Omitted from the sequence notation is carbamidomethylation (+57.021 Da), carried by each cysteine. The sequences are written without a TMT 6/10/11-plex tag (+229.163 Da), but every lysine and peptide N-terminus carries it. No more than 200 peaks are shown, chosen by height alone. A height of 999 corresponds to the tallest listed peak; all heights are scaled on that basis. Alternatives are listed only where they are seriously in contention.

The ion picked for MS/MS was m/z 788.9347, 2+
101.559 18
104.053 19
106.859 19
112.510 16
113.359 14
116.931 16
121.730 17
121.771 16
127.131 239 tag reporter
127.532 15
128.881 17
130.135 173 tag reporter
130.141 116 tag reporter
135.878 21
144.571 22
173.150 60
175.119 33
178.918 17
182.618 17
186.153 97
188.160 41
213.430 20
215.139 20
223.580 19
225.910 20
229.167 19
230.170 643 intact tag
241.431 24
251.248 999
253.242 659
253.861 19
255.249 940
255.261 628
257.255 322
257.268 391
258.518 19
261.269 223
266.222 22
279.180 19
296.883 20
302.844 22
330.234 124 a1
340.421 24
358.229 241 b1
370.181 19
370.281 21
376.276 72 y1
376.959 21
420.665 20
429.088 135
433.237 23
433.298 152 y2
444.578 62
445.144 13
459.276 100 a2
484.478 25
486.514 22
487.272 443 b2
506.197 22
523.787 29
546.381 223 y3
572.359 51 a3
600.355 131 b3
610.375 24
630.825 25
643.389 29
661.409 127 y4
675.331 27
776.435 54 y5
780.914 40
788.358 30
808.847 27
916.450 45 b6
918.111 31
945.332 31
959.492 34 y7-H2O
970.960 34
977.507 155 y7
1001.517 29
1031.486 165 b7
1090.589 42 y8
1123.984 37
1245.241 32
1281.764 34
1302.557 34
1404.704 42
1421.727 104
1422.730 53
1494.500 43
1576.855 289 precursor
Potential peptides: {"QEISNDDLGK": 0.99}
PTMs: only the fixed ones; Share of listed intensity explained: 38%; Bonds covered: 8 of 9; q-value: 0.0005; From protein: Cytochrome P450, family 46, subfamily A, polypeptide 1, tandem duplicate 4 (A0A3Q2E2Z9); Protein positions: 331-340; Species: Cyprinodon variegatus; Measured neutral mass: 1575.855 Da; Stretches of unproven order: S4-N5

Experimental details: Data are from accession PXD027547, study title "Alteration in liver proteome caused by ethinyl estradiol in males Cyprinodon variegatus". The biological source of the sample is Cyprinodon variegatus. Recorded for this sample: run type: fraction series; material: liver; sex: male; TMT mix: 5 ethinyl estradiol 100 ng/L pools and 5 solvent control (DMSO) pools; time: 7 days exposure. The sample was digested using trypsin. What were the spectra measured on? LTQ Orbitrap Elite.